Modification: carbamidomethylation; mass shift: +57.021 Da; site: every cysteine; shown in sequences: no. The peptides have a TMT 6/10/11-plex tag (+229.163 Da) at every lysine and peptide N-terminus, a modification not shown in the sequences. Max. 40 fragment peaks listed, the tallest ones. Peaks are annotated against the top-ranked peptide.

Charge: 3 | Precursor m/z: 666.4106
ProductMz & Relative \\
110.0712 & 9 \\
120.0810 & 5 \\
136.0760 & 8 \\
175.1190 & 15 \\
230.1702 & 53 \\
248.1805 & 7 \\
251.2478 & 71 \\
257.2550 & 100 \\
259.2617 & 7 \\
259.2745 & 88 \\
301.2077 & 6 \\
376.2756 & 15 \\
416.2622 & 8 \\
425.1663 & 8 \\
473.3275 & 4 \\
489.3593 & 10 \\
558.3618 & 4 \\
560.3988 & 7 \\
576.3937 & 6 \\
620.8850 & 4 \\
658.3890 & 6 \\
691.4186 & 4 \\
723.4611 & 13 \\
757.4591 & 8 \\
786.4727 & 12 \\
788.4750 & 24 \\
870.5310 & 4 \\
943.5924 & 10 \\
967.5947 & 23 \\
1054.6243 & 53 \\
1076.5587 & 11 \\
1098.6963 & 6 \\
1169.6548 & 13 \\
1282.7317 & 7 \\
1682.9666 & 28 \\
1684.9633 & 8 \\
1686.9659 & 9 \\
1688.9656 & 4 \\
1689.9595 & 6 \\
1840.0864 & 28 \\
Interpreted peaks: 175.12 -> y1+ +R | 416.26 -> y3+ +QL | 658.39 -> y5+ +LE | 757.46 -> y6+ +V | 967.59 -> y8+ +PL | 1054.62 -> y9+ +S | 1169.65 -> y10+ +D | 1282.73 -> y11+ +I | 301.21 -> b1+ +A | 943.59 -> b5+ | 620.89 -> b8++ +SPL | 230.17 -> whole tag
Top candidate: AGKIDSPLVLEQLR
Estimated probability: 99%
Modifications: only the fixed ones
Monoisotopic mass: 1996.2087 Da
Backbone bonds with an ion: 9 of 13
From protein: Myosin heavy chain (MGAL_10B062845, A0A8B6EPW8)
Protein positions: 212-225
Protein's organism: Mytilus galloprovincialis
Order not fixed by the main ion series: G2-K3, P7-L8, L10-E11, Q12-L13

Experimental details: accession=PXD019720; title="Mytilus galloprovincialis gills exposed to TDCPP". Taxonomy: Mytilus galloprovincialis. Conditions of this sample: run type: fraction series; material: gills; mixed conditions: control, solvent control (acetone) and TDCPP 10 µg/L at 7 and 28 days; extract: high pH reversed-phase peptide fraction; fraction: fraction 6. The protein sample was treated with trypsin for digestion. Instrument for these spectra: LTQ Orbitrap Elite.